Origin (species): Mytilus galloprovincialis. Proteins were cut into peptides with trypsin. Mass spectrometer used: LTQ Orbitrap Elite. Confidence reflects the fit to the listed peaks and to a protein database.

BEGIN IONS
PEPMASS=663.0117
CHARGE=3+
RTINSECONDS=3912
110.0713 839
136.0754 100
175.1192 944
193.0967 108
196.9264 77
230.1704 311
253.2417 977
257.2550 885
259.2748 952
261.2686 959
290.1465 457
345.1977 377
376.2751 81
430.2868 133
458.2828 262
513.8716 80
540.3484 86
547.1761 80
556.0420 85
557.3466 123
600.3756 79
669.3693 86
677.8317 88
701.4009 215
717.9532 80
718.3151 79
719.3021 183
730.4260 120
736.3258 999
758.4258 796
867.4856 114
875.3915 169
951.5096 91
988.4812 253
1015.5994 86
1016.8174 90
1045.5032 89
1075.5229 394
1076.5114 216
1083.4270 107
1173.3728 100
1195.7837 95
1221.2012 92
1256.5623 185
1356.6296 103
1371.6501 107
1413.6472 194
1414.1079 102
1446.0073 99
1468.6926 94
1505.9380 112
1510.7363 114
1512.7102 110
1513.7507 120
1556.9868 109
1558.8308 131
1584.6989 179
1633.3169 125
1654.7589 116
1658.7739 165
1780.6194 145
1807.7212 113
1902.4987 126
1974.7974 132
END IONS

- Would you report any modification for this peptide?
  Yes - a TMT 6/10/11-plex tag on the N-terminus.

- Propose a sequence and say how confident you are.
  (+229.16)-DIVGSGHSIRPGYEDR
Probability correct: 99%
Could also be: none found

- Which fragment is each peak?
  110.07 = immonium H, 136.08 = immonium Y, 175.12 = y1, 230.17 = whole tag, 290.15 = y2, 345.20 = b1, 430.29 = a2, 458.28 = b2, 557.35 = b3, 701.40 = b5, 718.32 = y6-H2O, 719.30 = y6-NH3, 730.43 = a6, 736.33 = y6, 758.43 = b6, 988.48 = y8-NH3, 1075.52 = y9-NH3, 1356.63 = y12-NH3, 1413.65 = y13-NH3, 1512.71 = y14-NH3

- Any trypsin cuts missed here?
  No, none.

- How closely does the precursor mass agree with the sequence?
  Error in ppm: +0.5 (calculated m/z 663.0113).

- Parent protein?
  non-specific serine/threonine protein kinase (MGAL_10B089353, A0A8B6EE61), residues 52 to 67.